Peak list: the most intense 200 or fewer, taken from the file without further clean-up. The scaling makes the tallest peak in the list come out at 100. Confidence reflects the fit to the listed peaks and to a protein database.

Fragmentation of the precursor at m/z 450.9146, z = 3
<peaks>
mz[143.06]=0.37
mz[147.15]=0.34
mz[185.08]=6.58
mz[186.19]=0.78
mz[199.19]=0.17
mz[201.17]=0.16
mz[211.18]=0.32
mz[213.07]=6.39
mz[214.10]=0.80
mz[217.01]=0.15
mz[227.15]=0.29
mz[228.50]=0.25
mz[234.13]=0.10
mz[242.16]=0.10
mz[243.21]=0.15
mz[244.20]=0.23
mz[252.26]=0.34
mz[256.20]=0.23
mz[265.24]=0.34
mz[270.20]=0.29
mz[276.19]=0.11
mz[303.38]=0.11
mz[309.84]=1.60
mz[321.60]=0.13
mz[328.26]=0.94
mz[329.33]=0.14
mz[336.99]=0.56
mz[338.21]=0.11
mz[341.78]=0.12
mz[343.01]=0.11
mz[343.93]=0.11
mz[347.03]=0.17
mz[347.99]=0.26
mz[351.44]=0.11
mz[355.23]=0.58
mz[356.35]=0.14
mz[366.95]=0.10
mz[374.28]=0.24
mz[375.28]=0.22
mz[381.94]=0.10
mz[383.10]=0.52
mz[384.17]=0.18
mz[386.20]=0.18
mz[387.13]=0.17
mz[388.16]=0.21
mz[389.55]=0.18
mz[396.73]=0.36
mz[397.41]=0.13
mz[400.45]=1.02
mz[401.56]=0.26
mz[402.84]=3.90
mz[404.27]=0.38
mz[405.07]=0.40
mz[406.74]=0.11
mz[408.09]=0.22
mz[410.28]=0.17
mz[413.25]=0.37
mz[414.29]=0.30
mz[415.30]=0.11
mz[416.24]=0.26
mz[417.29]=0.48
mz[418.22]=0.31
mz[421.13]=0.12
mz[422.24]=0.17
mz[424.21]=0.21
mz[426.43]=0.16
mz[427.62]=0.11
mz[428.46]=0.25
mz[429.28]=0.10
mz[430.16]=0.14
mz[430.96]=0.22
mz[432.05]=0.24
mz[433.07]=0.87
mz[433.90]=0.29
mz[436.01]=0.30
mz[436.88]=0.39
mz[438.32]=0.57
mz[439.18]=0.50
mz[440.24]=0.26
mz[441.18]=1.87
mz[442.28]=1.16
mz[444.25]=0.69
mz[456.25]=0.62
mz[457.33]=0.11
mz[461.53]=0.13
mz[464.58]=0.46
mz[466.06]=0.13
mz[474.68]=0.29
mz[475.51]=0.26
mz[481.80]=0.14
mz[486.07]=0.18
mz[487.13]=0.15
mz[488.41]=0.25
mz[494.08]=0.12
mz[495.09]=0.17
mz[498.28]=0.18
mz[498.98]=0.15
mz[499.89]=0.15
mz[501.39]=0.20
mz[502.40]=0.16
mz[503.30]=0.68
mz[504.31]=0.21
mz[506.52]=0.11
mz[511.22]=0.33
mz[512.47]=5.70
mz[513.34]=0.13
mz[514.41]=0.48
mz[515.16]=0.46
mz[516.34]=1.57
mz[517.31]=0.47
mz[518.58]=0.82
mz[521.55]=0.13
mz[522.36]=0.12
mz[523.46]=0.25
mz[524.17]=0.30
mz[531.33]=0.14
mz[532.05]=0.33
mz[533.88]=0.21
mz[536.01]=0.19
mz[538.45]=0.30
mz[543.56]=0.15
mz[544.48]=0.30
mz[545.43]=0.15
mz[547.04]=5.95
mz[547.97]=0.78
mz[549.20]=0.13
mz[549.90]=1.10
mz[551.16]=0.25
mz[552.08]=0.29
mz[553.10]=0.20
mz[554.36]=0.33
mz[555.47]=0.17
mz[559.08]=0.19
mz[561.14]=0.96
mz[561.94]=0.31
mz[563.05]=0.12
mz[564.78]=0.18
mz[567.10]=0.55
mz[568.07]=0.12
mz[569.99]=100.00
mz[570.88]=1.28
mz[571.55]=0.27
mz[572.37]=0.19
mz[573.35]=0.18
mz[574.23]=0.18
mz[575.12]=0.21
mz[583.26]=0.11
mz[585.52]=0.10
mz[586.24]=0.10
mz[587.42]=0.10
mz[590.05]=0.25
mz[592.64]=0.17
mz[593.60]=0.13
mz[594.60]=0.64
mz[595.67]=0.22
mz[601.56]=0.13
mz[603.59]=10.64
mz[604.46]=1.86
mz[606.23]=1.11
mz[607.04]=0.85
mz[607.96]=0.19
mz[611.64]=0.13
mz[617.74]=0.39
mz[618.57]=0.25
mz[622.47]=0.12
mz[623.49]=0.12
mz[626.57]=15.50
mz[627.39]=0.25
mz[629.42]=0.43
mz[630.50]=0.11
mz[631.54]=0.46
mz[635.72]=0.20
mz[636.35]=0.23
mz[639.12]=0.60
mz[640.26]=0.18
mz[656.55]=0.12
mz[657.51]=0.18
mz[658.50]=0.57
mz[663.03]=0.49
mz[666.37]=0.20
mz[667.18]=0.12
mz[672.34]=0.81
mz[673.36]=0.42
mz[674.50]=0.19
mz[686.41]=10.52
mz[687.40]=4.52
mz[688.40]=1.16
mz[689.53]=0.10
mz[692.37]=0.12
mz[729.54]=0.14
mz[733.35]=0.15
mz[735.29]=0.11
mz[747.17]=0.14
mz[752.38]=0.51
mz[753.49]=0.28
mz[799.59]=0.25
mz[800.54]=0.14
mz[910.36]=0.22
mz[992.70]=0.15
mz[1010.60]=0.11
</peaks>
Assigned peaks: 512.47 -> y8++, 569.99 -> y9++, 626.57 -> y10++, 213.07 -> b2, 185.08 -> a2
Match: VLDIYEDRLSK (prob. 0.99)
Precursor mass error: +2.1 ppm | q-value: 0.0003 | Measured neutral mass: 1349.722 Da

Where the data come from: The analysed material came from Lathyrus oleraceus. Roots ground frozen, phenol extraction with methanol/ammonium acetate precipitation, TCEP/iodoacetamide, trypsin digestion, C18 stage-tip cleanup; label-free nanoLC (PepMap C18) DDA on LTQ-Orbitrap XL. Sample details: strain: k-3358 (low responsive); material: root; treatment: non-inoculated control; time: 4 weeks growth; medium: non-sterile soil. The digesting enzyme was trypsin. Acquired with CID fragmentation. Fragment m/z values are accurate only to about 0.5.